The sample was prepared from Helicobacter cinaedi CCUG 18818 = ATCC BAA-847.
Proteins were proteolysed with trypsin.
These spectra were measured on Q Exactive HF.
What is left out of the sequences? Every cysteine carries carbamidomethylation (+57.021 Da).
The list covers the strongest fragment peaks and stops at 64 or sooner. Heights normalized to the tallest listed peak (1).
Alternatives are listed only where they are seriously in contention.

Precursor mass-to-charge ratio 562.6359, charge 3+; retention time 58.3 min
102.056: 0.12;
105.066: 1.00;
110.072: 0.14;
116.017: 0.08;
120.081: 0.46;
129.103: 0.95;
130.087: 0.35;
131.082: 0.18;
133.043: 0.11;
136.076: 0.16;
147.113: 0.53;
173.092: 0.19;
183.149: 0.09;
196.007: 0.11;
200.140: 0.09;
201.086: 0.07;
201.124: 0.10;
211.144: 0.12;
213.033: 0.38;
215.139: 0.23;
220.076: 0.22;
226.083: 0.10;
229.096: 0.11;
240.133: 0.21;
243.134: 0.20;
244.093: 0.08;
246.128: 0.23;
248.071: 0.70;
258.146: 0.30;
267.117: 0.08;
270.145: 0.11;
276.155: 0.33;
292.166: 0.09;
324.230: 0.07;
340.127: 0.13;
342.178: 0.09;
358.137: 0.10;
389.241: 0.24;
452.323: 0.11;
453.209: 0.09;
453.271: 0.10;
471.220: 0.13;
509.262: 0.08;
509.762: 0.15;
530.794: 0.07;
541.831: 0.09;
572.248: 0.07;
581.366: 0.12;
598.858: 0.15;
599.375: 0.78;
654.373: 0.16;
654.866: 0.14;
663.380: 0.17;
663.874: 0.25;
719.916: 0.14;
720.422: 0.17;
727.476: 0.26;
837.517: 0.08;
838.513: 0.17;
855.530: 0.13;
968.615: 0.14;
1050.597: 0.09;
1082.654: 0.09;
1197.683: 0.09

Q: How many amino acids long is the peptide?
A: It has 14 residues.

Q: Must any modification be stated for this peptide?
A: No, none to report.

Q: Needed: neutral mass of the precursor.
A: By the relation M = (m/z − 1.00728) × 3, M is 1684.886 Da.

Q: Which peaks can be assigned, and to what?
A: 147.11 (y1) | 276.16 (y2) | 389.24 (y3) | 599.38 (y5) | 727.48 (y6) | 855.53 (y7) | 968.62 (y8) | 1082.65 (y9) | 541.83 (y9++) | 598.86 (y10++) | 663.38 (y11++) | 719.92 (y12++) | 248.07 (b2) | 129.10 (y1-H2O) | 130.09 (y1-NH3) | 258.15 (y2-H2O) | 581.37 (y5-H2O) | 837.52 (y7-H2O) | 838.51 (y7-NH3) | 654.37 (y11-H2O++) | 654.87 (y11-NH3++) | 220.08 (a2) | 183.15 (internal PI-CO) | 211.14 (internal PI) | 215.14 (internal IE-CO) | 226.08 (internal EN-H2O) | 243.13 (internal IE) | 244.09 (internal EN) | 324.23 (internal PII) | 340.13 (internal ENN-H2O) | 342.18 (internal NNL) | 358.14 (internal ENN) | 452.32 (internal KPII) | 453.27 (internal PIIE) | 471.22 (internal IENN) | 102.06 (immonium E) | 133.04 (immonium C(cam)) | 720.42 (y12++ M+1)

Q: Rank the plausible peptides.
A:
* SCIENNLQKPIIEK: 99%

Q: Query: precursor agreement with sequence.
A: The theoretical m/z is 562.6345, which gives an error of +2.4 ppm.

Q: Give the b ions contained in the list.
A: b2.

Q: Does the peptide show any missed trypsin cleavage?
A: None were missed.